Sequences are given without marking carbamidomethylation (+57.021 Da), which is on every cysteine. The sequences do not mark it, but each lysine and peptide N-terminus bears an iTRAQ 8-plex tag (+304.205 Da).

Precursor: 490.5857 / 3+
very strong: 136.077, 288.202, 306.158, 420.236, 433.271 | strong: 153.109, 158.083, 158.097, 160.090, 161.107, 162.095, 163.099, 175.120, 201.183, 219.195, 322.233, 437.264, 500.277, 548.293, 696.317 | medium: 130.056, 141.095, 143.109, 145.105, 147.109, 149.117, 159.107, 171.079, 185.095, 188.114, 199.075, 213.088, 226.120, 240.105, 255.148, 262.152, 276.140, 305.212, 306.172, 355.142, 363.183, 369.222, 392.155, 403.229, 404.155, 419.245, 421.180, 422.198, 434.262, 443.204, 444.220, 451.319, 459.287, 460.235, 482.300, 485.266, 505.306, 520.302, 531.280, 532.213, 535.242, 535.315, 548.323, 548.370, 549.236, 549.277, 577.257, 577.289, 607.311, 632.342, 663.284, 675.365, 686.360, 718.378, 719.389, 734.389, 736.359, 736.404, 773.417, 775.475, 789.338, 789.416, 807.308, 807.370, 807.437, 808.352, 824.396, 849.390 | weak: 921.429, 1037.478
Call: QSTDAYPDLR (0.99)
Mass error: -7.6 ppm
Source protein: Vitamin K-dependent protein S (PROS1, A0ABI7XN73)
Position in protein: 144-153
Neutral mass: 1468.735 Da
Order not shown by the fragments: T3-D4, A5-Y6
Peak identities:
imm(Y)	136.077
y1	175.120
y2	288.202
cleaved tag	305.212
y3	403.229
b1	433.271
y4	500.277
b2	520.302
b4-H2O	718.378
y6	734.389
b5-H2O	789.416
y9	1037.478

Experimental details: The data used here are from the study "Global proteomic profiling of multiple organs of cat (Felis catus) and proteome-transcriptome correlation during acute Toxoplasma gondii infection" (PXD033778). Source organism: Felis catus. Sample details: time: 7 days post-infection. Protein digestion was performed with trypsin. Analysis was carried out on TripleTOF 5600.